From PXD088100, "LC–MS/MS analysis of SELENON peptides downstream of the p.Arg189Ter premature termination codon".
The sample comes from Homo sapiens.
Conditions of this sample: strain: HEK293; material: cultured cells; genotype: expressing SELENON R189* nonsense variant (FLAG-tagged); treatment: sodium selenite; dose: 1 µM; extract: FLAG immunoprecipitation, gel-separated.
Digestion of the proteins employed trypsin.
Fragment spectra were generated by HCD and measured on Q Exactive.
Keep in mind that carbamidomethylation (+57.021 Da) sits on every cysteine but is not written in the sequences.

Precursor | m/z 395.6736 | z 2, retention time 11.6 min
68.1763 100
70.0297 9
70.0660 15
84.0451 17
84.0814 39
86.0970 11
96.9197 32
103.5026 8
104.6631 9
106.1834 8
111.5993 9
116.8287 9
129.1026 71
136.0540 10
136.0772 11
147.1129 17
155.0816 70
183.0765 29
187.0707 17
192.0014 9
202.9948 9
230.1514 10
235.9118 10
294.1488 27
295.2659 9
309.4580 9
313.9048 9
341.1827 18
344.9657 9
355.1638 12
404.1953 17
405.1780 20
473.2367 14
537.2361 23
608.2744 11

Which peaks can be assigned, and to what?
147.1129 [y1] | 294.1488 [y2] | 537.2361 [y4] | 608.2744 [y5] | 183.0765 [b2] | 129.1026 [y1-H2O] | 230.1514 [y2-CH4SO] | 404.1953 [y3-H2O] | 405.1780 [y3-NH3] | 473.2367 [y4-CH4SO] | 84.0451 [a1] | 155.0816 [a2] | 84.0814 [imm K-NH3]

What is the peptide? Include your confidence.
(-17.03)-QAADQM(+15.99)K
Reliability: 0.98

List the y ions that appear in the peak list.
y1, y2, y4 and y5.

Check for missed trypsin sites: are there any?
No missed cleavages.

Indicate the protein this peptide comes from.
Radixin (RDX, P35241), residues 406 to 412.